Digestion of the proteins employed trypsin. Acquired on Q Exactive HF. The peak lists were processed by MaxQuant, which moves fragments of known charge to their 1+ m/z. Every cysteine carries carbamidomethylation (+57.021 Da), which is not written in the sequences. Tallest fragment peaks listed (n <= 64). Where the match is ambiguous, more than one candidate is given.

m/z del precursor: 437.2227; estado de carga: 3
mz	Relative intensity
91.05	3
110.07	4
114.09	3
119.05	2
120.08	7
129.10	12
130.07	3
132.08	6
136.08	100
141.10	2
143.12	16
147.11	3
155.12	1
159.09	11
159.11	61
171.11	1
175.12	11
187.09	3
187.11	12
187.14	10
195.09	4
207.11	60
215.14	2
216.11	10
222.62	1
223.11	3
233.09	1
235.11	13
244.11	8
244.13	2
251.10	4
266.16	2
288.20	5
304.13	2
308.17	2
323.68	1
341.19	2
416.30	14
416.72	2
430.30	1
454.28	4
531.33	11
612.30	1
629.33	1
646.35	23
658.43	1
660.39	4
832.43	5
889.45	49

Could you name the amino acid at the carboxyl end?
The residue is arginine (R).

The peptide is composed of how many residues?
Residue count: 11.

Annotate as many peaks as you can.
175.12 [y1] | 288.20 [y2] | 416.30 [y3] | 531.33 [y4] | 266.16 [y4++] | 646.35 [y5] | 323.68 [y5++] | 832.43 [y6] | 416.72 [y6++] | 889.45 [y7] | 235.11 [b2] | 629.33 [y5-NH3] | 304.13 [b3-H2O] | 207.11 [a2] | 159.11 [SV-CO internal] | 187.11 [SV internal] | 216.11 [GW-CO internal] | 223.11 [YS-CO internal] | 233.09 [YS-H2O internal] | 244.11 [GW internal] | 244.13 [DK internal] | 251.10 [YS internal] | 136.08 [imm Y] | 159.09 [imm W]

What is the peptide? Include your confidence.
#1 AYSVGWDDKLR: 0.99

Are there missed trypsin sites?
Missed after K9; count 1.